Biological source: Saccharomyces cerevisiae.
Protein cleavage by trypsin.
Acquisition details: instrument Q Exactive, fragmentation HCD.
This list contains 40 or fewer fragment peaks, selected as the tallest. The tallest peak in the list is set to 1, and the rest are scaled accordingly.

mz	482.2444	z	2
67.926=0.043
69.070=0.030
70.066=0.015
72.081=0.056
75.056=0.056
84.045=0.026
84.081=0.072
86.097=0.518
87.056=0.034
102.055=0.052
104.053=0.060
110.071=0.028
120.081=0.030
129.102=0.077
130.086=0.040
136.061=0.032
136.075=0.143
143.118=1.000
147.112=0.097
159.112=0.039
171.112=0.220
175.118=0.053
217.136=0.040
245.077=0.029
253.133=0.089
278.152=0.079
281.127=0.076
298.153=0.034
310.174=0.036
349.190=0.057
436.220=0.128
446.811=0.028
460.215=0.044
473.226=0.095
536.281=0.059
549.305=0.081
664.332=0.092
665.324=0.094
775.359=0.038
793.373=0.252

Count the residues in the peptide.
It has 9 residues.

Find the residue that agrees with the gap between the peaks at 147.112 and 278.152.
The gap comes to 131.040. The residue that fits is methionine (M), residue mass 131.040.

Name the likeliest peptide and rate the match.
* GIEDISAMK (0.99)

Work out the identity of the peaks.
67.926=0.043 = unknown
69.070=0.030 = unknown
70.066=0.015 = unknown
72.081=0.056 = unknown
75.056=0.056 = unknown
84.045=0.026 = imm E-H2O
84.081=0.072 = imm K-NH3
86.097=0.518 = imm L/I
87.056=0.034 = unknown
102.055=0.052 = imm E
104.053=0.060 = imm M
110.071=0.028 = unknown
120.081=0.030 = unknown
129.102=0.077 = y1-H2O
130.086=0.040 = y1-NH3
136.061=0.032 = unknown
136.075=0.143 = unknown
143.118=1.000 = a2
147.112=0.097 = y1
159.112=0.039 = unknown
171.112=0.220 = b2
175.118=0.053 = unknown
217.136=0.040 = unknown
245.077=0.029 = int. ED
253.133=0.089 = unknown
278.152=0.079 = y2
281.127=0.076 = unknown
298.153=0.034 = unknown
310.174=0.036 = unknown
349.190=0.057 = y3
436.220=0.128 = y4
446.811=0.028 = unknown
460.215=0.044 = unknown
473.226=0.095 = unknown
536.281=0.059 = unknown
549.305=0.081 = y5
664.332=0.092 = y6
665.324=0.094 = unknown
775.359=0.038 = y7-H2O
793.373=0.252 = y7